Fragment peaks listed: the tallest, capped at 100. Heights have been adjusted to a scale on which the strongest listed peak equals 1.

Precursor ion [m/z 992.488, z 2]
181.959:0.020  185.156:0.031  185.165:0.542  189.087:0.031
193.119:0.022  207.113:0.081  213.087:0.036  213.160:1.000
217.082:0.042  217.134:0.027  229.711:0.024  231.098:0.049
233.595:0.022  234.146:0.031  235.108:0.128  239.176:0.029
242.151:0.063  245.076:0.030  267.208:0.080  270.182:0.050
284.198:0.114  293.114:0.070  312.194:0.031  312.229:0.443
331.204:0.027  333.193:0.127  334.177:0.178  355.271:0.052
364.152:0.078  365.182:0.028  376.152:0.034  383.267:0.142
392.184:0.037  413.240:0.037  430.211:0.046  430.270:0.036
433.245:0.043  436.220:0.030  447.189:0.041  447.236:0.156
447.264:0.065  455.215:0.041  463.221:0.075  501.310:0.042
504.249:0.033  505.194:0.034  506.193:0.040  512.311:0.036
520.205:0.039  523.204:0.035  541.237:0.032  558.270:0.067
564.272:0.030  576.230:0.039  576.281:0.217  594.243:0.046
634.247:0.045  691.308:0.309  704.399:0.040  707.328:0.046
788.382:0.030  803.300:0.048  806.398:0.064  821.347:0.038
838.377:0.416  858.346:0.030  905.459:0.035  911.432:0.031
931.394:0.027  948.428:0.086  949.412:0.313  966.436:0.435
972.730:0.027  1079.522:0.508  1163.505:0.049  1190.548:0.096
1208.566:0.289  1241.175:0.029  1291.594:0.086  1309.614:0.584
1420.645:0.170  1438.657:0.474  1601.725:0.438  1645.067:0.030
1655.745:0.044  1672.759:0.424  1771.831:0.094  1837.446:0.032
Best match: VLVAYETEIQFDENWK, probability 99%
Mods: none | Monoisotopic mass: 1982.9626 Da | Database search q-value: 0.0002 | Neutral mass: 1982.961 Da
Matched peaks: 333.193: y2, 447.236: y3, 576.281: y4, 691.308: y5, 838.377: y6, 966.436: y7, 1079.522: y8, 1208.566: y9, 1309.614: y10, 1438.657: y11, 1601.725: y12, 1672.759: y13, 1771.831: y14, 213.160: b2, 312.229: b3, 383.267: b4, 905.459: b8, 430.211: y3-NH3, 558.270: y4-H2O, 821.347: y6-NH3, 948.428: y7-H2O, 949.412: y7-NH3, 1190.548: y9-H2O, 1291.594: y10-H2O, 1420.645: y11-H2O, 1655.745: y13-NH3, 185.165: a2, 355.271: a4, 207.113: int. AY-CO, 213.087: int. ET-H2O, 217.082: int. DE-CO, 231.098: int. ET, 235.108: int. AY, 242.151: int. IQ, 245.076: int. DE, 284.198: int. LVA, 293.114: int. YE, 334.177: int. VAY, 364.152: int. AYE, 447.264: int. LVAY, 463.221: int. VAYE, 504.249: int. IQFD, 506.193: int. FDEN, 520.205: int. QFDE, 523.204: int. YETE

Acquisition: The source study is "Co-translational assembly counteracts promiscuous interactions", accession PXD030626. Species sampled: Saccharomyces cerevisiae. The digest was prepared with trypsin. The spectra were recorded on Orbitrap Fusion Lumos. Multiply charged fragments may be listed at their singly charged m/z, since the data were charge-deconvoluted.